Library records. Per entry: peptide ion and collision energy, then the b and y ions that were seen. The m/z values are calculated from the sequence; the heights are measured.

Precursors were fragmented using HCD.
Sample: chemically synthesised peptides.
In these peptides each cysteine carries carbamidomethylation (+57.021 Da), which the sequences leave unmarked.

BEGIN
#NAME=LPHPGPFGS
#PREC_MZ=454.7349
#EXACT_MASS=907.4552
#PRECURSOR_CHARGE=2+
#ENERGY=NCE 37
n|mz|INTENSITY|annotation
1|803.420|67|b8
2|795.378|97|y8
3|746.398|98|b7
4|698.326|24|y7
5|599.330|63|b6
6|561.267|520|y6
7|502.277|706|b5
8|464.214|88|y5
9|445.256|30|b4
10|407.193|169|y4
11|402.214|7|b8 2+
12|398.193|8|y8 2+
13|348.203|731|b3
14|310.140|45|y3
15|300.169|24|b6 2+
16|251.642|143|b5 2+
17|211.144|59|b2
18|163.071|596|y2
19|106.050|1000|y1
END

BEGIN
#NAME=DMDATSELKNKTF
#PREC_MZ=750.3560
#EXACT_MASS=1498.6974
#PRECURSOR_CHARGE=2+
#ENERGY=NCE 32
n|mz|INTENSITY|annotation
1|1067.573|271|y9
2|667.816|365|b12 2+
3|509.272|226|y4
4|433.139|348|b4
5|362.102|867|b3
6|267.134|555|y2
7|247.075|556|b2
8|166.086|1000|y1
END

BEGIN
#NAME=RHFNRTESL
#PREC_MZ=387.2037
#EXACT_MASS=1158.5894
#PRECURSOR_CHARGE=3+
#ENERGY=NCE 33
n|mz|INTENSITY|annotation
1|941.470|34|b7
2|866.437|52|y7
3|719.368|144|y6
4|605.325|62|y5
5|555.279|92|b4
6|514.755|211|b8 2+
7|471.239|1000|b7 2+
8|449.224|227|y4
9|441.236|90|b3
10|406.717|138|b6 2+
11|356.194|230|b5 2+
12|348.177|69|y3
13|294.167|551|b2
14|278.143|69|b4 2+
15|221.121|29|b3 2+
16|219.134|146|y2
17|147.587|256|b2 2+
18|132.102|495|y1
19|110.071|136|immonium H
END

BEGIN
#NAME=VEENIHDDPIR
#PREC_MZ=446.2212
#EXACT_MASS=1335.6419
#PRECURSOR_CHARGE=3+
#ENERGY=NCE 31
n|mz|INTENSITY|annotation
1|979.496|53|y8
2|865.453|62|y7
3|752.369|528|y6
4|619.294|435|y10 2+
5|615.310|364|y5
6|554.773|259|y9 2+
7|500.283|140|y4
8|490.251|122|y8 2+
9|433.230|159|y7 2+
10|385.256|1000|y3
11|376.688|358|y6 2+
12|229.118|224|b2
13|175.119|390|y1
END

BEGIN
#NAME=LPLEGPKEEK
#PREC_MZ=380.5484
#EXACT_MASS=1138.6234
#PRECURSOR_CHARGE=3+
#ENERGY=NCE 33
n|mz|INTENSITY|annotation
1|929.494|543|y8
2|816.410|942|y7
3|687.367|1000|y6
4|630.346|298|y5
5|533.293|123|y4
6|513.777|868|y9 2+
7|465.251|732|y8 2+
8|408.709|174|y7 2+
9|405.198|130|y3
10|344.187|295|y6 2+
11|315.676|69|y5 2+
12|276.155|261|y2
13|211.144|874|b2
14|147.113|430|y1
END

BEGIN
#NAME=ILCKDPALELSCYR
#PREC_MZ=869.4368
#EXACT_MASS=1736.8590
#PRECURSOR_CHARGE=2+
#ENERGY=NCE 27
n|mz|INTENSITY|annotation
1|1511.698|84|y12
2|1351.667|122|y11
3|1223.573|432|y10
4|1153.629|24|b10
5|1108.546|1000|y9
6|1040.544|39|b9
7|1011.493|38|y8
8|940.456|63|y7
9|911.502|49|b8
10|827.372|119|y6
11|812.895|144|y13 2+
12|798.418|31|b7
13|756.353|530|y12 2+
14|698.329|91|y5
15|676.337|111|y11 2+
16|630.328|450|b5
17|585.245|69|y4
18|554.776|25|y9 2+
19|515.301|63|b4
20|498.213|29|y3
21|387.206|173|b3
22|338.182|13|y2
23|227.175|63|b2
24|175.119|32|y1
END

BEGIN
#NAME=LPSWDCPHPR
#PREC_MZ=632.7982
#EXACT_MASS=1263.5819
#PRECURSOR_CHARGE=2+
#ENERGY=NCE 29
n|mz|INTENSITY|annotation
1|1151.505|70|y9
2|1054.452|344|y8
3|993.425|36|b8
4|967.420|147|y7
5|781.341|197|y6
6|759.313|8|b6
7|666.314|193|y5
8|599.282|47|b5
9|576.256|1000|y9 2+
10|527.730|127|y8 2+
11|506.283|122|y4
12|484.214|75|y7 2+
13|409.231|14|y3
14|298.176|42|b3
15|272.172|164|y2
16|211.144|99|b2
17|175.119|25|y1
END

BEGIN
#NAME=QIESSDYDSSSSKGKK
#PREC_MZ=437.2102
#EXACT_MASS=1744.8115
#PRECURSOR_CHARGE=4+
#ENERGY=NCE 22
n|mz|INTENSITY|annotation
1|752.842|14|y14 2+
2|721.420|14|y7
3|688.320|21|y13 2+
4|660.284|300|b6
5|634.388|18|y6
6|601.288|166|y11 2+
7|545.257|53|b5
8|543.775|583|y10 2+
9|462.243|1000|y9 2+
10|458.225|69|b4
11|430.205|13|y12 3+
12|404.730|462|y8 2+
13|401.195|25|y11 3+
14|371.193|44|b3
15|362.852|195|y10 3+
16|361.214|64|y7 2+
17|308.498|44|y9 3+
18|275.208|19|y2
19|270.156|13|y8 3+
20|242.150|34|b2
21|147.113|57|y1
END

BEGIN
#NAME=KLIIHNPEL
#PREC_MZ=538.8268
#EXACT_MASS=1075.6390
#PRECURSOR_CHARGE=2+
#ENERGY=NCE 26
n|mz|INTENSITY|annotation
1|948.551|207|y8
2|945.552|55|b8
3|835.467|287|y7
4|722.383|151|y6
5|719.456|479|b6
6|609.299|216|y5
7|605.413|222|b5
8|473.279|1000|b8 2+
9|472.240|159|y4
10|468.354|110|b4
11|408.758|60|b7 2+
12|360.232|112|b6 2+
13|358.197|521|y3
14|355.270|136|b3
15|261.145|27|y2
16|242.186|87|b2
17|132.102|52|y1
END

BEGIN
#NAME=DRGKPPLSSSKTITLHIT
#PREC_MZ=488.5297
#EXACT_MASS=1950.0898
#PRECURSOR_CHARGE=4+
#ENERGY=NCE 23
n|mz|INTENSITY|annotation
1|798.472|14|y7
2|791.452|27|b15 2+
3|699.404|32|y13 2+
4|697.424|35|y6
5|627.844|18|b12 2+
6|611.351|117|b17 3+
7|594.335|44|y11 2+
8|584.340|110|y5
9|577.320|265|b11 2+
10|573.656|1000|b16 3+
11|513.272|16|b10 2+
12|498.956|82|y14 3+
13|483.293|18|y4
14|457.252|43|b4
15|456.593|63|b13 3+
16|426.240|13|b8 2+
17|418.898|50|b12 3+
18|399.740|37|y7 2+
19|385.216|31|b11 3+
20|382.724|28|b7 2+
21|370.208|11|y3
22|349.216|18|y6 2+
23|277.656|22|b5 2+
24|233.150|58|y2
25|120.066|88|y1
END

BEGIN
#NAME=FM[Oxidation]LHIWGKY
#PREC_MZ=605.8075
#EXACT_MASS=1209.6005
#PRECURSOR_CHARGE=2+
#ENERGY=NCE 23
n|mz|INTENSITY|annotation
1|916.504|364|y7
2|901.439|275|b7
3|844.417|403|b6
4|803.420|198|y6
5|666.361|123|y5
6|658.338|415|b5
7|553.277|337|y4
8|545.254|144|b4
9|532.273|101|y8 2+
10|515.271|1000|b8 2+
11|458.756|78|y7 2+
12|408.195|108|b3
13|367.198|239|y3
14|310.176|91|y2
15|295.111|525|b2
16|182.081|629|y1
END